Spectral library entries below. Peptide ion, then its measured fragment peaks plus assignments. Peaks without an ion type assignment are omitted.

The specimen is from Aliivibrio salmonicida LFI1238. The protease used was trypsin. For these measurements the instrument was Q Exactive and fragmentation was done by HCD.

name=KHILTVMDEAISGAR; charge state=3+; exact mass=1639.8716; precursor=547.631
productMz: 158.092 h: 8 label: y1-17; productMz: 173.092 h: 5 label: int EA-28; productMz: 173.128 h: 26 label: int TV-28; productMz: 175.119 h: 41 label: y1; productMz: 197.128 h: 6 label: int LT-18
productMz: 201.087 h: 6 label: int EA; productMz: 201.123 h: 15 label: int TV; productMz: 215.139 h: 17 label: int LT; productMz: 217.082 h: 6 label: int DE-28; productMz: 245.077 h: 15 label: int DE
productMz: 247.074 h: 11 label: int MD; productMz: 251.150 h: 6 label: int HI; productMz: 266.161 h: 11 label: b2; productMz: 286.151 h: 5 label: y3-17; productMz: 303.177 h: 22 label: y3
productMz: 316.114 h: 10 label: int DEA; productMz: 373.182 h: 10 label: y4-17; productMz: 379.244 h: 9 label: b3; productMz: 390.209 h: 100 label: y4; productMz: 469.760 h: 6 label: b8^2
productMz: 492.328 h: 8 label: b4; productMz: 503.293 h: 61 label: y5; productMz: 574.331 h: 39 label: y6; productMz: 593.376 h: 6 label: b5; productMz: 674.436 h: 7 label: b6-18
productMz: 685.364 h: 6 label: y7-18; productMz: 692.445 h: 15 label: b6; productMz: 703.372 h: 18 label: y7; productMz: 818.399 h: 29 label: y8; productMz: 938.511 h: 7 label: b8
productMz: 949.440 h: 9 label: y9; productMz: 1138.595 h: 8 label: b10
//
Reliability: confident

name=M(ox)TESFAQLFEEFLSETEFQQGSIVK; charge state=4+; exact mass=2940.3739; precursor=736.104
productMz: 246.181 h: 53 label: y2; productMz: 249.090 h: 51 label: b2; productMz: 378.134 h: 29 label: b3; productMz: 406.161 h: 73 label: int FEE; productMz: 446.297 h: 26 label: y4
productMz: 503.319 h: 97 label: y5; productMz: 594.224 h: 34 label: b5-18; productMz: 612.234 h: 22 label: b5; productMz: 614.353 h: 26 label: y6-17; productMz: 631.379 h: 67 label: y6
productMz: 665.259 h: 34 label: b6-18; productMz: 683.269 h: 42 label: b6; productMz: 742.408 h: 41 label: y7-17; productMz: 759.436 h: 50 label: y7; productMz: 793.320 h: 27 label: b7-18
productMz: 811.329 h: 79 label: b7; productMz: 906.502 h: 100 label: y8; productMz: 924.412 h: 67 label: b8; productMz: 1035.551 h: 37 label: y9; productMz: 1136.596 h: 64 label: y10
productMz: 1265.635 h: 25 label: y11; productMz: 1352.671 h: 63 label: y12
//
Reliability: confident

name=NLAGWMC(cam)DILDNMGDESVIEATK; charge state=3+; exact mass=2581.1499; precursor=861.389
productMz: 200.139 h: 64 label: a2; productMz: 228.134 h: 59 label: b2; productMz: 248.160 h: 25 label: y2; productMz: 299.172 h: 31 label: b3; productMz: 319.198 h: 36 label: y3
productMz: 343.161 h: 15 label: int LDN; productMz: 389.149 h: 15 label: int C(cam)DI; productMz: 407.105 h: 25 label: int MC(cam)D; productMz: 430.229 h: 14 label: y4-18; productMz: 448.240 h: 48 label: y4
productMz: 542.271 h: 19 label: b5; productMz: 561.324 h: 43 label: y5; productMz: 747.424 h: 35 label: y7; productMz: 876.464 h: 25 label: y8; productMz: 948.368 h: 15 label: b8
productMz: 991.493 h: 18 label: y9; productMz: 1048.516 h: 100 label: y10; productMz: 1061.454 h: 17 label: b9; productMz: 1179.560 h: 16 label: y11; productMz: 1408.627 h: 15 label: y13
//
Reliability: confident